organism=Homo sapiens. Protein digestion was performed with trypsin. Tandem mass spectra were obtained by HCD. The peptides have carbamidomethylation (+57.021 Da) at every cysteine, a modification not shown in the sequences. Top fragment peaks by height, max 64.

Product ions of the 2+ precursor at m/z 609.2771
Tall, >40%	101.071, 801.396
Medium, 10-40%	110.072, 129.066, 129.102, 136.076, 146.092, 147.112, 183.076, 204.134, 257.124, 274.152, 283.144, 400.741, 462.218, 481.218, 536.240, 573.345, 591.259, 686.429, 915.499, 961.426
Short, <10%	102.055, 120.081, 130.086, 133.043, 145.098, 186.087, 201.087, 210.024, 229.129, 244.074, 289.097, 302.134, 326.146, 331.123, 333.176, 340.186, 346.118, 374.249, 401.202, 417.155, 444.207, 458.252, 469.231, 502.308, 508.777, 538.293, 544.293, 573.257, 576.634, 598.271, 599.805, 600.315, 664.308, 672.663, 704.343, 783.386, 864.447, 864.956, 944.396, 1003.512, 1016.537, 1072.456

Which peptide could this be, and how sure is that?
AGQCPLEEEGK
How sure: 0.99

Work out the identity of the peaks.
- y1, 147.112
- y2, 204.134
- y3, 333.176
- y4, 462.218
- y5, 591.259
- y6, 704.343
- y7, 801.396
- y7^2, 401.202
- y8, 961.426
- y8^2, 481.218
- b2, 129.066
- b3, 257.124
- b4, 417.155
- y1-H2O, 129.102
- y1-NH3, 130.086
- y4-H2O, 444.207
- y7-H2O, 783.386
- y8-NH3, 944.396
- y9-NH3, 1072.456
- y9-H2O^2, 536.240
- a2, 101.071
- a3, 229.129
- internal GQ, 186.087
- internal QC, 289.097
- internal PLE, 340.186
- internal GQC, 346.118
- internal PLEE, 469.231
- internal PLEEE, 598.271
- E immonium, 102.055
- C(cam) immonium, 133.043